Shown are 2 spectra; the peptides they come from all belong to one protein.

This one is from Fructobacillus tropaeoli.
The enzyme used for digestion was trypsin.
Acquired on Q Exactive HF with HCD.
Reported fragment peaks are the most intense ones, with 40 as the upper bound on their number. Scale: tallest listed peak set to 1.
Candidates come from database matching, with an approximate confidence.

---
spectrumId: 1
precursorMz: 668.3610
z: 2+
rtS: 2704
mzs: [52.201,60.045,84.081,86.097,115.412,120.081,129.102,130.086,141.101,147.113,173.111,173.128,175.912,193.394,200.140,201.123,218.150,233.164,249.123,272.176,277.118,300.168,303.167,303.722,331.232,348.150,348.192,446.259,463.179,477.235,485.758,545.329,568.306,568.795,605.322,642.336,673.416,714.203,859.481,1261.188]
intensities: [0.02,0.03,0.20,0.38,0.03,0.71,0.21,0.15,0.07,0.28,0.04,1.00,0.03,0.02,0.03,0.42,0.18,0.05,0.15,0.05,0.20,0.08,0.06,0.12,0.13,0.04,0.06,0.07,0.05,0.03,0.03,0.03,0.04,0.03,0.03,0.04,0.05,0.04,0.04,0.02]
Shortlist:
- SLFEADKVDLAK	0.99
Ion assignments: a1 = 60.045, K-NH3 immonium = 84.081, L/I immonium = 86.097, F immonium = 120.081, y1-H2O = 129.102, y1-NH3 = 130.086, y1 = 147.113, a2 = 173.128, y2-H2O = 200.140, b2 = 201.123, y2 = 218.150, int FE-CO = 249.123, int FE = 277.118, y3 = 331.232, b3 = 348.192, y4 = 446.259, int FEAD = 463.179, b4 = 477.235, y9-H2O++ = 485.758, y5 = 545.329, y10++ = 568.306, y6 = 673.416, y8 = 859.481

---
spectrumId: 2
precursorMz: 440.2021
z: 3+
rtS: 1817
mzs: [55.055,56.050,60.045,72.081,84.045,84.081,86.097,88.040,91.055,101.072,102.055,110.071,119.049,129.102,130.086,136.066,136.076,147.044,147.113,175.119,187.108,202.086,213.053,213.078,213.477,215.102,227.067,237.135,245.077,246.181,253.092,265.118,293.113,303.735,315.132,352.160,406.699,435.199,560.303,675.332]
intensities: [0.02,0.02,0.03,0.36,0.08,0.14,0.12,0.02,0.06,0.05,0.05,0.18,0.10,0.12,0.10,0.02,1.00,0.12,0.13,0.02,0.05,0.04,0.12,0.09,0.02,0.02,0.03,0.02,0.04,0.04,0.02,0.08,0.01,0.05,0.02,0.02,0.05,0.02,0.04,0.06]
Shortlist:
- YEDVHDGEQVK	0.99
Ion assignments: V immonium = 72.081, E-H2O immonium = 84.045, K-NH3 immonium = 84.081, D immonium = 88.040, Q immonium = 101.072, E immonium = 102.055, H immonium = 110.071, y1-H2O = 129.102, y1-NH3 = 130.086, Y immonium = 136.076, y1 = 147.113, int DV-CO = 187.108, int DV = 215.102, int ED-H2O = 227.067, int VH = 237.135, int ED = 245.077, y2 = 246.181, int HD = 253.092, a2 = 265.118, b2 = 293.113, int GEQ = 315.132, int DVH = 352.160, y7++ = 406.699, y5 = 560.303, y6 = 675.332

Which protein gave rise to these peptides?
Phosphoglycerate kinase (pgk, A0A3F3H4C0).

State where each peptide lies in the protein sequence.
YEDVHDGEQVK (120-130), SLFEADKVDLAK (247-258).

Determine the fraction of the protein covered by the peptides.
The peptides include 23 of the 405 residues of the protein (6%).